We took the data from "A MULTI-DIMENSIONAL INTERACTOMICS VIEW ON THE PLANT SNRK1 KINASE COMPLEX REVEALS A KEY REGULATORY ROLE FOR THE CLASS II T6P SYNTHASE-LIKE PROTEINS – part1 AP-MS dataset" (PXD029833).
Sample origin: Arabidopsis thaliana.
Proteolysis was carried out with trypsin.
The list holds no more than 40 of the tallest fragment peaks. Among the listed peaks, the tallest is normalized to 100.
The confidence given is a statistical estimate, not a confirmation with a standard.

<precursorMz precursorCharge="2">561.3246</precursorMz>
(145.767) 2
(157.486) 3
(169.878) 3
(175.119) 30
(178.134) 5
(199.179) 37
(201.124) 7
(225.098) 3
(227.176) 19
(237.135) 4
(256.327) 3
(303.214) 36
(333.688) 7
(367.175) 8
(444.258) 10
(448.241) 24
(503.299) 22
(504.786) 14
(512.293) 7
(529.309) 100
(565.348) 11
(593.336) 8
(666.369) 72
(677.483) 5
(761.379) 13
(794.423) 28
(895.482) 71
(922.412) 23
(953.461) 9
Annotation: y1 +R at 175.119 | y2 +K at 303.214 | y4 +PE at 529.309 | y5 +H at 666.369 | y5^2 at 333.688 | y6 +Q at 794.423 | y7 +T at 895.482 | y7^2 at 448.241 | y8^2 +L at 504.786 | b2 +LL at 227.176 | b5 +TQH at 593.336 | a2 at 199.179 | a5 at 565.348 | int TQH at 367.175
Best hit: LLTQHPEKR - 0.99
Elemental formula: C49H84N16O14
Cleavages seen: 7 of 8
Observed mass: 1120.635 Da